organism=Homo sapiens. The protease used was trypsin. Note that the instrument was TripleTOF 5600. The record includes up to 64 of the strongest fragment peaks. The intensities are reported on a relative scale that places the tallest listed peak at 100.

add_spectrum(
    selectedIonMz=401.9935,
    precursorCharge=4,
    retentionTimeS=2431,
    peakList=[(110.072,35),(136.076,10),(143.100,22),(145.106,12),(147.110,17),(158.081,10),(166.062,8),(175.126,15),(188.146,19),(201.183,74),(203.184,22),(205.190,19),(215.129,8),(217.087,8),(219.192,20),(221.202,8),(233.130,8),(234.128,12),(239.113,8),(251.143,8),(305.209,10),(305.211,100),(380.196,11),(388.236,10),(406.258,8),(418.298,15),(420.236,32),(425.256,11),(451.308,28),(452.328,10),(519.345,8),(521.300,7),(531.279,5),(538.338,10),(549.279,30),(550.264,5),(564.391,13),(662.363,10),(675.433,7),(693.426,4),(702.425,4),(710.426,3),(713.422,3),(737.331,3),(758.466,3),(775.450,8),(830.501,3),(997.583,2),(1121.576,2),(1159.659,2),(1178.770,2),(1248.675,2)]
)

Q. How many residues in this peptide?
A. Its length is 8 residues.

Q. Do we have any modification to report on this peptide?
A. Yes. Modification(s): an iTRAQ 8-plex tag on the N-terminus and an iTRAQ 8-plex tag on K8.

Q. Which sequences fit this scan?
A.
#1 [iTRAQ8plex]-DELIHELK[iTRAQ8plex], 0.98

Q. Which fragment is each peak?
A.
- 110.072: H immonium
- 305.211: tag ion
- 420.236: b1
- 531.279: b2-H2O
- 549.279: b2
- 564.391: y2
- 662.363: b3
- 675.433: y3-H2O
- 775.450: b4
- 830.501: y4

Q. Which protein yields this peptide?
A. Eukaryotic translation initiation factor 5B (EIF5B, O60841), residues 961 to 968.